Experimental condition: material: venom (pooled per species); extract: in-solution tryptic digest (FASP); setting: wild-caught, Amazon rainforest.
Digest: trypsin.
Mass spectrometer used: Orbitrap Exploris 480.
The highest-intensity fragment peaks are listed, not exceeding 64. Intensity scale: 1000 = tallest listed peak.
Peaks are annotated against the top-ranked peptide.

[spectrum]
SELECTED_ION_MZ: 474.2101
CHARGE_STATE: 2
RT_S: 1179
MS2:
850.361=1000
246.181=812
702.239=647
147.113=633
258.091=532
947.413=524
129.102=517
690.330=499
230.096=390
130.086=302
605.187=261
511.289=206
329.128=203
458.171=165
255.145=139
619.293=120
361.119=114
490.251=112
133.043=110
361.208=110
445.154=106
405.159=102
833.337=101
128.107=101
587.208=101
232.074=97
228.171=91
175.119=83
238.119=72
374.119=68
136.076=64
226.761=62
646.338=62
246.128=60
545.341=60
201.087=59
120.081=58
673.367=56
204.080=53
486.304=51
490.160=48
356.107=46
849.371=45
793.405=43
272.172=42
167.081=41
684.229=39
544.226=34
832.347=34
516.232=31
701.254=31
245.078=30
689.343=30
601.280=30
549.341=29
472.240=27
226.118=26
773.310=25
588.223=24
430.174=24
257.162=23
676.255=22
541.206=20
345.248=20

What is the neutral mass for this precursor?
Subtract 1.00728 from the m/z and multiply the result by 2: 946.406 Da.

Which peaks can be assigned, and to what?
147.113 is y1; 246.181 is y2; 361.208 is y3; 490.251 is y4; 619.293 is y5; 690.330 is y6; 850.361 is y7; 258.091 is b2; 329.128 is b3; 458.171 is b4; 587.208 is b5; 702.239 is b6; 129.102 is y1-18; 130.086 is y1-17; 228.171 is y2-18; 472.240 is y4-18; 601.280 is y5-18; 832.347 is y7-18; 833.337 is y7-17; 684.229 is b6-18; 230.096 is a2; 430.174 is a4; 947.413 is prec; 201.087 is int AE; 204.080 is int C(+57.02)A-28; 232.074 is int C(+57.02)A; 245.078 is int ED; 356.107 is int EED-18; 361.119 is int C(+57.02)AE; 374.119 is int EED; 445.154 is int AEED; 490.160 is int C(+57.02)AEE; 133.043 is imm C(cam)

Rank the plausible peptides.
PC(+57.02)AEEDVK
Estimated confidence: confident, 99%

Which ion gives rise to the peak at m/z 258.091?
The peak at m/z 258.091 is the ion b2, which here means the first 2 residues (PC), charge 1+.

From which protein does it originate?
Snake venom metalloproteinase (A0A1L8D691, Bothrops atrox), residues 549 to 556.

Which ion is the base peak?
m/z 850.361 represents y7, namely the last 7 residues (CAEEDVK), charge 1+.